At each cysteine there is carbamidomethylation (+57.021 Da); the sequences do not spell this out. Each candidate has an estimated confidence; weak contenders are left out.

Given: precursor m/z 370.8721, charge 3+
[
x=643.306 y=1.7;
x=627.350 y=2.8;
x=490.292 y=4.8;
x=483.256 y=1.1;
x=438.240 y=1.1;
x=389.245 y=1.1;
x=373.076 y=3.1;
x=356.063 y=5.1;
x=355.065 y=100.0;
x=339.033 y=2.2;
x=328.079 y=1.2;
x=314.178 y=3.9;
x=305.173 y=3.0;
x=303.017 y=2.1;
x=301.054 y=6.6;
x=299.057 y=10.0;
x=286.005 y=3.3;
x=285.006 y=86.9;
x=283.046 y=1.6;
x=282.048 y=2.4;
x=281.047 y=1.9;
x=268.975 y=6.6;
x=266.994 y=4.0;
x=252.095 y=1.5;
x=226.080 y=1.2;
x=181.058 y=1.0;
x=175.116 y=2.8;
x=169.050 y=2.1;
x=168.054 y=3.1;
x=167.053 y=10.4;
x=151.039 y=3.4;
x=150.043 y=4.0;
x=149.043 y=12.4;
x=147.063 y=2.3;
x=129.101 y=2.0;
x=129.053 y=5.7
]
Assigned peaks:
175.116 y1
226.080 b2-NH3
305.173 y5-H2O^2+
314.178 y5^2+
389.245 y3
483.256 y9-NH3^2+
490.292 y4
627.350 y5
Best hit: QNAGIHTTIR (90%)
Formula: C46H79N17O15 | Theoretical neutral mass: 1109.5942 Da | Bonds covered: 4 of 9 | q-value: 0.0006 | Stretches of unproven order: Q1-I5, T8-I9

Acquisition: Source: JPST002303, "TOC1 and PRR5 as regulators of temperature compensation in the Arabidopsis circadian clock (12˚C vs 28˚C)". The sample material stems from Arabidopsis thaliana. The digesting enzyme was trypsin. Instrument used: Orbitrap Exploris 480. Fragmentation used: HCD.